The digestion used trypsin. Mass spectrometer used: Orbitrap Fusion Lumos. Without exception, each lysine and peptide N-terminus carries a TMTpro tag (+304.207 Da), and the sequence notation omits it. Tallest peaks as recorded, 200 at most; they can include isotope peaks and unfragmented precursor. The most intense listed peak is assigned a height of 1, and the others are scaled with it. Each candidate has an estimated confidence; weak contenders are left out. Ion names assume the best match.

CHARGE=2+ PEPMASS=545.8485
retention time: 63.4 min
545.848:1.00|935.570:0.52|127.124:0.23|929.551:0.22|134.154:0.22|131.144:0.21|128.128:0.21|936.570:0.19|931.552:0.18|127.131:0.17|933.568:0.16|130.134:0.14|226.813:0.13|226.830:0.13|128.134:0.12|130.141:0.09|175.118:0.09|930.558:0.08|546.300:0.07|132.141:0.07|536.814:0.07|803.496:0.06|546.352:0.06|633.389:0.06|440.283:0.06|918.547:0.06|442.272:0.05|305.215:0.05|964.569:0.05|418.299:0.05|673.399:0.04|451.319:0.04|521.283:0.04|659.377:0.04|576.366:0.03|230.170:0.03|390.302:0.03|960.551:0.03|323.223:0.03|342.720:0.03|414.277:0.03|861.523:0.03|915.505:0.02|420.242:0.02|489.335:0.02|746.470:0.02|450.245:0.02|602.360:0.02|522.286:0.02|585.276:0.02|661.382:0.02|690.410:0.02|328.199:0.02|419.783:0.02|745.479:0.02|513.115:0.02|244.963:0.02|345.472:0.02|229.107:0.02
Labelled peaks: y1 +R 175.118, y6 602.360, y7 +A 673.399, b1 +L 418.299, b2 +A 489.335, b3 +S 576.366, b4 +G 633.389, b5 +L 746.470, b6 +G 803.496, y3-NH3 328.199, a1 390.302, precursor++ 545.848, whole tag 305.215, reporter 127.124, reporter 127.131, reporter 128.128, reporter 128.134, reporter 130.134, reporter 130.141, reporter 131.144, reporter 132.141, reporter 134.154, precursor++ isotope 546.352
Best candidate: LASGLGLR
Confidence: firm, 99%
Mods: only the fixed ones
Error: -0.6 ppm